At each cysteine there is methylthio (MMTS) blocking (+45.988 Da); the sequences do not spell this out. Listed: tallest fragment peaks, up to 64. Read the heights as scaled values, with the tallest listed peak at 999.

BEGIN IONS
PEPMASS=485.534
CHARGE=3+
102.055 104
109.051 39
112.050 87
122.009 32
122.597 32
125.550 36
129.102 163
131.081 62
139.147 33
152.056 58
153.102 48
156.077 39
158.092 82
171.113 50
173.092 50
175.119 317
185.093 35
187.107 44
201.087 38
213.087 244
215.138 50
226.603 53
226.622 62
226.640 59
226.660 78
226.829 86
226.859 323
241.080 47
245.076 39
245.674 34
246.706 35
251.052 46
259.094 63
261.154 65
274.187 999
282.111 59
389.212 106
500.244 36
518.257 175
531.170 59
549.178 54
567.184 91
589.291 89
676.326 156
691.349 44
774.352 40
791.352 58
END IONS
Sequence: KCDSSPDSAEDVR 99%
Molecular formula: C55H91N17O25S2; Theoretical neutral mass: 1453.5813 Da; Cleavages seen: 8 of 12; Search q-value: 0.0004; Neutral mass: 1453.580 Da; Cleavage: one end was not made by the enzyme
Peak annotations: 102.055 [imm(E)], 158.092 [y1-NH3], 173.092 [int. AE-CO], 175.119 [y1], 185.093 [int. SP], 201.087 [int. AE], 213.087 [int. PD], 245.076 [int. ED], 274.187 [y2], 389.212 [y3], 500.244 [y4-H2O], 518.257 [y4], 549.178 [b5-H2O], 567.184 [b5], 589.291 [y5], 676.326 [y6], 791.352 [y7]

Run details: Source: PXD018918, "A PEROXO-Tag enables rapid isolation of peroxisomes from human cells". In terms of species, the sample is from Homo sapiens. The study introduces a peroxisome-targeted 3XHA epitope tag (PEROXO-Tag) and an anti-HA immunoprecipitation workflow for rapid isolation of peroxisomes from HEK293T cells, characterised by proteomics. Recorded for this sample: strain: HEK293T; material: whole-cell lysate; extract: none (whole-cell digest); pool: Control-PEROXO and HA-PEROXO cells combined, high pH fractionated. The digest was prepared with trypsin. The instrument was Q Exactive HF-X.